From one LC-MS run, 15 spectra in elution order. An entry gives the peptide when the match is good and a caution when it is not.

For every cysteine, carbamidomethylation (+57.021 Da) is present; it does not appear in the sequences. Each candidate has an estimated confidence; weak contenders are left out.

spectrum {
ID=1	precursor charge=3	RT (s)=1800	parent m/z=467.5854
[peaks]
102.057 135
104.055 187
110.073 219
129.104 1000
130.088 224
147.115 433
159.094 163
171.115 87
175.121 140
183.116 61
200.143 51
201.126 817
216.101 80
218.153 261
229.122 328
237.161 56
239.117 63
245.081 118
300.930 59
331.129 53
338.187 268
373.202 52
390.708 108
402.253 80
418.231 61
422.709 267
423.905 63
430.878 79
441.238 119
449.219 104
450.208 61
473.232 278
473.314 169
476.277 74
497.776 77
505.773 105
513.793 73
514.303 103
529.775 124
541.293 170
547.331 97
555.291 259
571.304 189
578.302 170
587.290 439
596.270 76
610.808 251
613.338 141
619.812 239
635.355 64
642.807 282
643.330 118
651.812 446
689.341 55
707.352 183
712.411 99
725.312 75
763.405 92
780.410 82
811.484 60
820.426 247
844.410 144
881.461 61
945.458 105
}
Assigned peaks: y(1) (147.115), y(4) (476.277), y(5) (613.338), y(6) (712.411), y(7) (811.484), y(9)++ (513.793), y(10)++ (571.304), y(11)++ (635.355), y(11)+++ (423.905), b(6) (689.341), y(1)-H2O (129.104), y(1)-NH3 (130.088), immonium E (102.057), immonium M (104.055), immonium H (110.073)
Proposed sequence: MKN[Deamidated]SQVVHSIEK
Est. probability: 0.98
Modified residues: deamidation on N3 | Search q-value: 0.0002 | Order not fixed by the main ion series: S4-Q5, S9-E11

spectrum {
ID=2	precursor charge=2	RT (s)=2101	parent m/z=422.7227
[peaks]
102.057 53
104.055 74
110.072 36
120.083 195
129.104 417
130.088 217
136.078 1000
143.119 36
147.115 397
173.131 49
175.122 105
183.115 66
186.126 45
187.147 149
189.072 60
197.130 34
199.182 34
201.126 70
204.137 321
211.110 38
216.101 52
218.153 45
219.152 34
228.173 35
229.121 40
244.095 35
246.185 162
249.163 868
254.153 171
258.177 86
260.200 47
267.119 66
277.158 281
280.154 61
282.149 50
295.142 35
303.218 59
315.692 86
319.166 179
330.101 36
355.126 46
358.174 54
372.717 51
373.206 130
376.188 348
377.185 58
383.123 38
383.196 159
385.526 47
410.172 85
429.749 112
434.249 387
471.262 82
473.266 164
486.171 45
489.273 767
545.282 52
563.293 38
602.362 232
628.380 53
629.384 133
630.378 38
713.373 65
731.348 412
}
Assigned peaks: y(1) (147.115), y(2) (246.185), y(4) (434.249), y(5) (563.293), y(7) (731.348), b(2) (211.110), b(3) (282.149), y(1)-H2O (129.104), y(1)-NH3 (130.088), y(2)-H2O (228.173), y(5)-H2O (545.282), a(2) (183.115), a(3) (254.153), immonium E (102.057), immonium M (104.055)
Proposed sequence: LD[Dehydrated]AEGMVK
Est. probability: 0.75
Other candidates: LDAE[Dehydrated]GMVK (0.05)

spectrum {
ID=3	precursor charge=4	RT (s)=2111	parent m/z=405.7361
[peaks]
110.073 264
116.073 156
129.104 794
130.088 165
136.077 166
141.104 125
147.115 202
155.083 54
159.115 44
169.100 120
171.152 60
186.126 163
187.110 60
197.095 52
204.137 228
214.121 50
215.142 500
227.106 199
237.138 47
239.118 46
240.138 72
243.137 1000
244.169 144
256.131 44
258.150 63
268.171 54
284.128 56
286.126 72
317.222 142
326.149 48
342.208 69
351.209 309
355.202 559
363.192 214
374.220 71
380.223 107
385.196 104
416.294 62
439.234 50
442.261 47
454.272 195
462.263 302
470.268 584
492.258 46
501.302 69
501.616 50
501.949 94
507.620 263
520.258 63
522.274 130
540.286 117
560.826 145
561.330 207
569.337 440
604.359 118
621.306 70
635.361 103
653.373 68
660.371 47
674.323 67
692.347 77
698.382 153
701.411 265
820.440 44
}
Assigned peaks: y(1) (147.115), y(2) (204.137), y(3) (317.222), y(3)++ (159.115), y(4) (416.294), y(6) (604.359), y(7) (701.411), y(7)++ (351.209), y(10)++ (501.302), y(11)+++ (380.223), y(15)+++ (507.620), b(2) (197.095), y(1)-H2O (129.104), y(1)-NH3 (130.088), y(2)-H2O (186.126), y(2)-NH3 (187.110), y(9)-NH3++ (442.261), y(11)-H2O++ (560.826), a(2) (169.100), a(3) (268.171), int(N[Ammonia-loss]VS) (284.128), int(PGM) (286.126), int(PGMV) (385.196), immonium H (110.073)
Proposed sequence: VN[Ammonia-loss]VSVHTAKPGMVIGK
Est. probability: 0.40

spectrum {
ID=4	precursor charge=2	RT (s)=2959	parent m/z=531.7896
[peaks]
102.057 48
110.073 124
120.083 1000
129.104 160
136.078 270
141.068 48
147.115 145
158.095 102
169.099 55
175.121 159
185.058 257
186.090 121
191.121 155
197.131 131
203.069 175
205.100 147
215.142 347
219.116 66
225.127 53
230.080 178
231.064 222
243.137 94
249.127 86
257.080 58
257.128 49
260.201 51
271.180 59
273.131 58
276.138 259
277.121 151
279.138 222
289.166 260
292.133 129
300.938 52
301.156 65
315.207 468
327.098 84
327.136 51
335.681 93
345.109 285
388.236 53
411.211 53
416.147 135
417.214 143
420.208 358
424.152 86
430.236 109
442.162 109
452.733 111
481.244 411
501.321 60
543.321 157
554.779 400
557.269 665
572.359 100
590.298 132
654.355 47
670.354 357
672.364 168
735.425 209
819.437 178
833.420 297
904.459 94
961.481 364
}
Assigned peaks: y(1) (147.115), y(3) (315.207), y(4) (430.236), y(5) (543.321), y(6) (672.364), y(7) (819.437), b(2) (243.137), y(1)-H2O (129.104), y(6)-H2O (654.355), b(2)-H2O (225.127), a(1) (102.057), a(2) (215.142), immonium F (120.083)
Proposed sequence: ELFEIDPAK isolated at M+1
Est. probability: 0.99
Modified residues: none | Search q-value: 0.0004 | Order not fixed by the main ion series: E1-L2, P7-A8

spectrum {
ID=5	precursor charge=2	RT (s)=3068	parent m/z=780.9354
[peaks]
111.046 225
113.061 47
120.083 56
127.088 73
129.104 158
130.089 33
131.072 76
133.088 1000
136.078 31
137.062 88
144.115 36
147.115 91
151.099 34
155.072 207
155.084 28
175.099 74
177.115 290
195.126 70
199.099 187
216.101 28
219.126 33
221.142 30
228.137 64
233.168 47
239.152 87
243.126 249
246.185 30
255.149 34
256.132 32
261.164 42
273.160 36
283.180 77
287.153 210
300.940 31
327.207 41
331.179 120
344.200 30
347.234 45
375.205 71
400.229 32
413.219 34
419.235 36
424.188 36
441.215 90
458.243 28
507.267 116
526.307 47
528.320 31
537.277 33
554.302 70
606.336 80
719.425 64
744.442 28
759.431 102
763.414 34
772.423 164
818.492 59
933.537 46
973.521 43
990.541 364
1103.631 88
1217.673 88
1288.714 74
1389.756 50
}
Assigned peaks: y(1) (147.115), y(2) (246.185), y(3) (347.234), y(4) (507.267), y(5) (606.336), y(6) (719.425), y(7) (818.492), y(9) (990.541), y(10) (1103.631), y(11) (1217.673), y(12) (1288.714), y(13) (1389.756), b(2) (273.160), b(3) (344.200), b(4) (458.243), y(1)-H2O (129.104), y(1)-NH3 (130.089), y(9)-NH3 (973.521), b(2)-H2O (255.149), b(2)-NH3 (256.132), b(4)-NH3 (441.215), b(5)-NH3 (554.302), b(8)-NH3++ (413.219), a(1) (144.115), p-NH3++ (772.423)
Proposed sequence: [Carbamyl]-KTANIGDVIVCTVK
Est. probability: 0.90
Modified residues: carbamylation on the N-terminus | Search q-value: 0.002 | Order not fixed by the main ion series: G6-D7

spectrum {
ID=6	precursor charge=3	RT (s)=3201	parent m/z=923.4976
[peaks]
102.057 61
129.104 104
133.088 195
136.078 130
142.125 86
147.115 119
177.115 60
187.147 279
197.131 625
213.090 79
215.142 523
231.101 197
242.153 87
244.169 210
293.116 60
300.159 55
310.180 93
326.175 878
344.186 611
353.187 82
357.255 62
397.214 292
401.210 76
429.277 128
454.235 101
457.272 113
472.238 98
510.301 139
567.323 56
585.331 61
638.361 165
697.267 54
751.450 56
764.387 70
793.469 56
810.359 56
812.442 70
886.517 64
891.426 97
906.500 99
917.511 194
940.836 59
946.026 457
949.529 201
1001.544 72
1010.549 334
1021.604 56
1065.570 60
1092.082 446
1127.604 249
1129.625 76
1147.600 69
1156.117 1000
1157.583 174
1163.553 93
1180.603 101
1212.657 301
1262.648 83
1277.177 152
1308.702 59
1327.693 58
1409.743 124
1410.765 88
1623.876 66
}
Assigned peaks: y(1) (147.115), y(2) (310.180), y(3) (397.214), y(4) (510.301), y(5) (638.361), y(6) (751.450), y(9) (1065.570), y(10) (1180.603), y(11) (1308.702), y(12) (1409.743), y(14) (1623.876), y(14)++ (812.442), y(16)++ (917.511), y(17)++ (946.026), y(18)++ (1010.549), y(19)++ (1092.082), y(20)++ (1127.604), y(21)++ (1156.117), y(22)++ (1212.657), y(23)++ (1277.177), y(24)++ (1327.693), b(2) (215.142), b(3) (344.186), b(4) (457.272), b(6) (585.331), y(1)-H2O (129.104), y(18)-H2O++ (1001.544), y(21)-NH3++ (1147.600), b(2)-H2O (197.131), b(3)-H2O (326.175), b(6)-H2O (567.323), a(2) (187.147), a(4) (429.277), int(TE-H2O) (213.090), int(TE) (231.101), int(IQ) (242.153), int(YE) (293.116), int(EIG) (300.159), int(TEIG) (401.210), immonium E (102.057), immonium Y (136.078)
Proposed sequence: ITEIGAYEGPITLTKDDQAIQISYK isolated at M+1
Est. probability: 0.99
Modified residues: none | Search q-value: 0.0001 | Protein match: Manganese transport regulator (CKN69_12375, A0A2R8A1G0) | Order not fixed by the main ion series: P10-I11, T12-L13, D17-A19

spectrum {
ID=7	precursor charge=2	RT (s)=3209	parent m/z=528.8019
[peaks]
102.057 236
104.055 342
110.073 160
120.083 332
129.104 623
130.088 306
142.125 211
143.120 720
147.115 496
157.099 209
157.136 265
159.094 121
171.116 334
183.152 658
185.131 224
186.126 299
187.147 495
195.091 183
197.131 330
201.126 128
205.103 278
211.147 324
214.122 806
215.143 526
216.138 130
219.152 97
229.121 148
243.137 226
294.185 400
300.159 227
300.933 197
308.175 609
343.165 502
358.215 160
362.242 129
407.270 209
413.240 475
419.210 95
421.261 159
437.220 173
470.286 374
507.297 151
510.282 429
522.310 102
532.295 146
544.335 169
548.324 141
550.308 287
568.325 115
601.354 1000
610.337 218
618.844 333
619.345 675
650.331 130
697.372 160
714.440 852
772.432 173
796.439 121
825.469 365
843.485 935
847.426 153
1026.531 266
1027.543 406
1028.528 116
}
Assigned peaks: y(1) (147.115), y(2) (294.185), y(3) (407.270), y(4) (544.335), y(5) (601.354), y(6) (714.440), y(7) (843.485), b(2) (214.122), b(3) (343.165), b(6) (650.331), y(1)-H2O (129.104), y(1)-NH3 (130.088), y(7)-H2O (825.469), y(7)-H2O++ (413.240), a(2) (186.126), int(EIG) (300.159), int(IGH) (308.175), int(IGHI) (421.261), int(EIGH) (437.220), immonium E (102.057), immonium H (110.073), immonium F (120.083)
Proposed sequence: [Carbamyl]-GIEIGHIFK
Est. probability: 0.85
Modified residues: carbamylation on the N-terminus | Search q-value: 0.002 | Order not fixed by the main ion series: G1-I2

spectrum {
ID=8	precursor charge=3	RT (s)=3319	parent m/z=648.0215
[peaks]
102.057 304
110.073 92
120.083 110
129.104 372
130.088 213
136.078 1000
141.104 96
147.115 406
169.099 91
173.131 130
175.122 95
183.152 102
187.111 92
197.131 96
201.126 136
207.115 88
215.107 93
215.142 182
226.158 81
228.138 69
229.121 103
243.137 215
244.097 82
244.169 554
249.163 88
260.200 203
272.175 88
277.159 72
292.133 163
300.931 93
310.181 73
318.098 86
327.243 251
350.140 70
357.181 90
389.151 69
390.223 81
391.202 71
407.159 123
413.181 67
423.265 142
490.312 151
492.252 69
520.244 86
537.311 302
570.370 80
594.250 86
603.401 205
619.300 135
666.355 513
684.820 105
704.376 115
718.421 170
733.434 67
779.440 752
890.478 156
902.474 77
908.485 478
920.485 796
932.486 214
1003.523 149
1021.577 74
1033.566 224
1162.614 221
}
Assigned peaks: y(1) (147.115), y(2) (260.200), y(3) (423.265), y(4) (537.311), y(5) (666.355), y(6) (779.440), y(6)++ (390.223), y(7) (908.485), y(8) (1021.577), b(3) (327.243), b(4) (490.312), b(6) (718.421), b(8) (920.485), b(9) (1033.566), b(10) (1162.614), y(1)-H2O (129.104), y(1)-NH3 (130.088), y(7)-H2O (890.478), b(8)-H2O (902.474), int(LD-CO) (201.126), int(LE-CO) (215.142), int(LD) (229.121), int(LE) (243.137), int(EN) (244.097), int(YL-CO) (249.163), int(YL) (277.159), int(DSD) (318.098), int(LEN) (357.181), int(ENY-H2O) (389.151), int(NYL) (391.202), int(ENY) (407.159), int(LENY) (520.244), immonium E (102.057), immonium Y (136.078)
Proposed sequence: KVVYLDSDLELENYLK isolated at M+1
Est. probability: 0.99
Modified residues: none | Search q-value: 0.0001 | Protein match: DNA gyrase subunit B (gyrB, A0AAW8RA03) | Order not fixed by the main ion series: K1-V3, L5-D6, S7-D8

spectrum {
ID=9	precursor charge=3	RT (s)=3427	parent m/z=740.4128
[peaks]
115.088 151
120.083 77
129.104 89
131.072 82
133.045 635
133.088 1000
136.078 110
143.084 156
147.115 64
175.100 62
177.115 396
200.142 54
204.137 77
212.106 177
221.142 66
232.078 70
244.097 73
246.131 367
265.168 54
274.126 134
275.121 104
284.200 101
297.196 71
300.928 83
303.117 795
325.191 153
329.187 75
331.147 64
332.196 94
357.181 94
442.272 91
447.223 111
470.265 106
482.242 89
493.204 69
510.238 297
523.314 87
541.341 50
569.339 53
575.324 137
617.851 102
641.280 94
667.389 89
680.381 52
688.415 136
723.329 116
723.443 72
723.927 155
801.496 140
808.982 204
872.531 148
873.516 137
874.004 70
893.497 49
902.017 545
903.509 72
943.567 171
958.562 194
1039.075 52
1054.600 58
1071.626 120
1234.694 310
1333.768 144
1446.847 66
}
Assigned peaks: y(1) (147.115), y(2) (204.137), y(3) (332.196), y(4) (447.223), y(5) (575.324), y(6) (688.415), y(7) (801.496), y(8) (872.531), y(9) (943.567), y(10) (1071.626), y(11) (1234.694), y(11)++ (617.851), y(12) (1333.768), y(12)++ (667.389), y(13) (1446.847), y(13)++ (723.927), y(15)++ (808.982), y(17)++ (902.017), y(18)++ (958.562), b(2) (143.084), b(3) (303.117), y(1)-H2O (129.104), y(10)-NH3 (1054.600), y(17)-NH3++ (893.497), b(7)-H2O (641.280), a(2) (115.088), a(3) (275.121), int(AC) (232.078), int(DQ) (244.097), int(CL-CO) (246.131), int(CL) (274.126), int(GLL) (284.200), int(CLG) (331.147), int(LGEG) (357.181), immonium C(cam) (133.045), immonium Y (136.078)
Proposed sequence: AACLGEGLLVYQAALLKDQGK isolated at M+1
Est. probability: 0.99
Modified residues: only the fixed ones | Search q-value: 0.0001 | Protein match: Fatty acid-binding protein DegV (CKN69_10910, A0A7Z8G3Z0) | Order not fixed by the main ion series: G5-E6, G7-L8

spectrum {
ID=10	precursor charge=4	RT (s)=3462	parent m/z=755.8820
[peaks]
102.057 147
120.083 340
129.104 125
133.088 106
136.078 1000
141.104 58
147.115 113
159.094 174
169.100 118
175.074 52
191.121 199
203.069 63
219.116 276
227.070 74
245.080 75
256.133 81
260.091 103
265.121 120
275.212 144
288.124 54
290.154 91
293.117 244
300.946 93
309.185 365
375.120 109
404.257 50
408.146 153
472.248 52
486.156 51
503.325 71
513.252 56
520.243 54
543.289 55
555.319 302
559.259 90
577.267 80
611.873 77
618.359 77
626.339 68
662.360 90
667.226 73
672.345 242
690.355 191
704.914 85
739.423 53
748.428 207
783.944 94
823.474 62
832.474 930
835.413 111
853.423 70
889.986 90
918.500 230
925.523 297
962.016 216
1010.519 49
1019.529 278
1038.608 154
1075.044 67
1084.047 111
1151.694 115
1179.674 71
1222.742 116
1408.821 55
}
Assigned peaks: y(1) (147.115), y(2) (275.212), y(3) (404.257), y(4) (503.325), y(5) (618.359), y(8) (925.523), y(9) (1038.608), y(10) (1151.694), y(11) (1222.742), y(11)++ (611.873), y(12) (1408.821), y(12)++ (704.914), y(13)++ (748.428), y(14)++ (783.944), y(15)++ (832.474), y(15)+++ (555.319), y(16)++ (889.986), y(17)++ (918.500), y(18)++ (962.016), y(19)++ (1019.529), y(20)++ (1084.047), b(2) (219.116), b(3) (290.154), b(5) (520.243), b(6) (577.267), b(7) (690.355), b(8) (853.423), y(1)-H2O (129.104), y(13)-H2O++ (739.423), y(15)-H2O++ (823.474), y(19)-H2O++ (1010.519), y(20)-H2O++ (1075.044), b(6)-H2O (559.259), b(7)-H2O (672.345), b(8)-H2O (835.413), a(2) (191.121), a(7) (662.360), int(PA-CO) (141.104), int(PA) (169.100), int(DS-CO) (175.074), int(DS) (203.069), int(ED-H2O) (227.070), int(ED) (245.080), int(PAS) (256.133), int(DSG) (260.091), int(YE-CO) (265.121), int(TEG) (288.124), int(YE) (293.117), int(DSGD) (375.120), int(YED) (408.146), int(DVEK) (472.248), int(PASWA) (513.252), int(PASWAL) (626.339), immonium E (102.057), immonium F (120.083), immonium Y (136.078), immonium W (159.094)
Proposed sequence: FAATEGLYEDSGDPASWALLGIHDVEKK isolated at M+1
Est. probability: 0.99
Modified residues: none | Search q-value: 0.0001 | Order not fixed by the main ion series: F1-A2, T4-E5, G21-H23

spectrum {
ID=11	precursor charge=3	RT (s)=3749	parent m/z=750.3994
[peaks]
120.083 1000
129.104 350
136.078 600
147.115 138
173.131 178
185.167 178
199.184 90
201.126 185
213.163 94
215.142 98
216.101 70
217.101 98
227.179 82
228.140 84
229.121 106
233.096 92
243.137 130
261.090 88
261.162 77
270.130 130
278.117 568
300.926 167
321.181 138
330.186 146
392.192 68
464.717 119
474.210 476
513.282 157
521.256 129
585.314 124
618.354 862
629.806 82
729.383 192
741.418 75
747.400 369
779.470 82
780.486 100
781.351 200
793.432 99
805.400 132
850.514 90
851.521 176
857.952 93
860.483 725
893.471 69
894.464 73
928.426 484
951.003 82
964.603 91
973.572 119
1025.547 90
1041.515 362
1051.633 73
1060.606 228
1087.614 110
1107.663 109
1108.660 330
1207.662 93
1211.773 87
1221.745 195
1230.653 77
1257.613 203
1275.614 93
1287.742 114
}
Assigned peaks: y(1) (147.115), y(3) (321.181), y(6) (618.354), y(7) (747.400), y(8) (860.483), y(9) (973.572), y(10) (1060.606), y(11) (1207.662), b(7) (781.351), b(8) (928.426), b(8)++ (464.717), b(9) (1041.515), b(9)++ (521.256), b(11) (1275.614), y(1)-H2O (129.104), y(7)-H2O (729.383), b(11)-H2O (1257.613), b(11)-NH3++ (629.806), int(SI-CO) (173.131), int(II-CO) (199.184), int(SI) (201.126), int(IE-CO) (215.142), int(II) (227.179), int(IE) (243.137), int(FL) (261.162), immonium F (120.083)
Proposed sequence: GIHTENEFLFSIIEPSLSSK isolated at M+1
Est. probability: 0.99
Modified residues: none | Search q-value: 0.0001 | Protein match: GNAT family N-acetyltransferase (MX635_07870, A0AAW8RB64) | Order not fixed by the main ion series: G1-E7, P15-L17

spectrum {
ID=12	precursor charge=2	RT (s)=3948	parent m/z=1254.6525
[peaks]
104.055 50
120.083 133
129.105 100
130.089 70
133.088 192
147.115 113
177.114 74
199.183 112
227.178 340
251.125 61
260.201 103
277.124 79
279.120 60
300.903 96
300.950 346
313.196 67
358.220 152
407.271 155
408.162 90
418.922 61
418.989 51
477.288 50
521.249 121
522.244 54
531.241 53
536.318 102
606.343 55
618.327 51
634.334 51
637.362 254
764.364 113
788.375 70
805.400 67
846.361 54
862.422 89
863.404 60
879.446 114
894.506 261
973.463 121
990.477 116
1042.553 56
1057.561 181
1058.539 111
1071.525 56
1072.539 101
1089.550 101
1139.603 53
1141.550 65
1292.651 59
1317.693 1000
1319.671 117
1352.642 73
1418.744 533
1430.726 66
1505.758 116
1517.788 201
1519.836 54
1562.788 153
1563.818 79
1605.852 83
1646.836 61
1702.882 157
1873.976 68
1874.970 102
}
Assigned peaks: y(1) (147.115), y(2) (260.201), y(3) (407.271), y(4) (536.318), y(5) (637.362), y(8) (894.506), y(9) (1057.561), y(11) (1317.693), y(12) (1418.744), y(13) (1517.788), y(15) (1702.882), y(17) (1873.976), b(2) (227.178), b(3) (358.220), b(5) (634.334), b(7) (805.400), b(8) (862.422), b(9) (990.477), b(10) (1089.550), y(1)-H2O (129.105), y(1)-NH3 (130.089), b(7)-NH3 (788.375), b(9)-NH3 (973.463), b(10)-H2O (1071.525), b(10)-NH3 (1072.539), a(2) (199.183), int(MF-CO) (251.125), int(FE) (277.124), int(MF) (279.120), int(MFE) (408.162), int(LMFE) (521.249), immonium M (104.055), immonium F (120.083), y(17) iso1 (1874.970)
Proposed sequence: LLMFEGNGQVTPYYGSITEFLK isolated at M+1
Est. probability: 0.99
Modified residues: none | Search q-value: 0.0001 | Order not fixed by the main ion series: F4-E5, G6-N7, P12-Y13, G15-I17

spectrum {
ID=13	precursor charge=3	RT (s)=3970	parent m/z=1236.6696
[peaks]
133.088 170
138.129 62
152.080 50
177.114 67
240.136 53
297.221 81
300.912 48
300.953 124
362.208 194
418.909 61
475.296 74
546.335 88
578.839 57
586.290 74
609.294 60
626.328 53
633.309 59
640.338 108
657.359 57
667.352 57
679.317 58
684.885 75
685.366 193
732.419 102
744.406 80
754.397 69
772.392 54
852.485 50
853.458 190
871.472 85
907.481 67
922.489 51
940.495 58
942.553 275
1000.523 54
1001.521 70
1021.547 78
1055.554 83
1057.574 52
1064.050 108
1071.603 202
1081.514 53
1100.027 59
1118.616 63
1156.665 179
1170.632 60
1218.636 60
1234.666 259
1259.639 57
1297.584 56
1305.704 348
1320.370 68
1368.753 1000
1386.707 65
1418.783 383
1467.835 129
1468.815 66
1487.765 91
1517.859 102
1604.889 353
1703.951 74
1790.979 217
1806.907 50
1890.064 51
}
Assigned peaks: y(11) (1156.665), y(11)++ (578.839), y(13) (1368.753), y(13)++ (684.885), y(14) (1467.835), b(6) (633.309), b(10) (1001.521), b(14) (1386.707), b(15) (1487.765), b(19)++ (907.481), b(22)++ (1064.050), b(25)++ (1218.636), b(22)-NH3++ (1055.554), int(PAA) (240.136)
Proposed sequence: ADFGKNPSALNASLTPAASLAELVPDPTVQAIVETAK isolated at M+1
Est. probability: 0.60

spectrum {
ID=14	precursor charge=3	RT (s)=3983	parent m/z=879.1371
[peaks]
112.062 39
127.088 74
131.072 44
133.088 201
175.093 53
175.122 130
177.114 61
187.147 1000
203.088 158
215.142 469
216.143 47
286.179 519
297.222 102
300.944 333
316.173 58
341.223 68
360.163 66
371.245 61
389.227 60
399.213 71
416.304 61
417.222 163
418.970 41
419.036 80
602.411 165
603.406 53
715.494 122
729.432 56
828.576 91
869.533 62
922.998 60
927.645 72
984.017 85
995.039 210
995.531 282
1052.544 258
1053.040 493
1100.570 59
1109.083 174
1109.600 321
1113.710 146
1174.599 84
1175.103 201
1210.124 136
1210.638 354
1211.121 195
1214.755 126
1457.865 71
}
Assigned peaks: y(1) (175.122), y(3) (416.304), y(5) (602.411), y(6) (715.494), y(7) (828.576), y(8) (927.645), y(10) (1113.710), y(11) (1214.755), y(13) (1457.865), y(13)++ (729.432), y(16)++ (922.998), y(18)++ (995.039), y(19)++ (1052.544), y(20)++ (1109.083), y(21)++ (1174.599), y(22)++ (1210.124), b(2) (215.142), b(3) (286.179), b(4) (417.222), y(20)-NH3++ (1100.570), b(4)-H2O (399.213), a(2) (187.147), a(4) (389.227), int(AM-CO) (175.093), int(AM) (203.088), int(IAM) (316.173), int(MLD) (360.163), b(2) iso1 (216.143), y(19)++ iso1 (1053.040), y(21)++ iso1 (1175.103)
Proposed sequence: TIAMLDGSEEEGWTGEVLLSVLKR isolated at M+2
Est. probability: 0.99
Modified residues: none | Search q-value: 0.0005 | Protein match: Uncharacterized protein (CKN69_13170, A0A2R8A294) | Order not fixed by the main ion series: T1-I2, G7-S8, G12-W13, G15-E16, S20-V21, L22-K23

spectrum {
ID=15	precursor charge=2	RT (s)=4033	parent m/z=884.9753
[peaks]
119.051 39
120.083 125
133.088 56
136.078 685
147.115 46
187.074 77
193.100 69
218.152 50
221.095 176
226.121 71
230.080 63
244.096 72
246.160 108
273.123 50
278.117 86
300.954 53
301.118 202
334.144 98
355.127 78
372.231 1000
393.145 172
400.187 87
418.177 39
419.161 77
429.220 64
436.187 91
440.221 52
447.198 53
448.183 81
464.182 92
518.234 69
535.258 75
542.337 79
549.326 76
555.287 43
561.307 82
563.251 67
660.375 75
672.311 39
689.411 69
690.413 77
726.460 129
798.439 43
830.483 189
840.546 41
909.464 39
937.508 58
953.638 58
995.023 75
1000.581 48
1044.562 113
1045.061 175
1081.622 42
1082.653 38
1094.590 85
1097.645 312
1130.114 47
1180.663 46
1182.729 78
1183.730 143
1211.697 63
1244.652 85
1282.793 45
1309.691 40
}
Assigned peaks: y(2) (246.160), y(5) (561.307), y(6) (660.375), y(8) (830.483), y(11) (1097.645), y(11)++ (549.326), y(12) (1211.697), b(4) (429.220), b(6) (672.311), immonium F (120.083)
Proposed sequence: Q[Ammonia-loss]IFGENPGLGLVLSDAR
Est. probability: 0.55
Other candidates: QIFGEN[Ammonia-loss]PGLGLVLSDAR (0.10)

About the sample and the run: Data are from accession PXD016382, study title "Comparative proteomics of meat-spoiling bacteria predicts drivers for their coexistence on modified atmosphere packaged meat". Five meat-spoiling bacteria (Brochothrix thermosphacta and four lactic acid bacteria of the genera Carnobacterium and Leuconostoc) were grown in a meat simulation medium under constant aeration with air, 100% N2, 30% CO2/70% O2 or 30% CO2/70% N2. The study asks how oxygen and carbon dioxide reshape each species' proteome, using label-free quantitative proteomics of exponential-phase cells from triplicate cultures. The sample: material: bacterial cells; medium: meat simulation medium; time: exponential growth phase. The proteins had been digested by trypsin. Fragmentation: HCD; instrument: Q Exactive HF-X.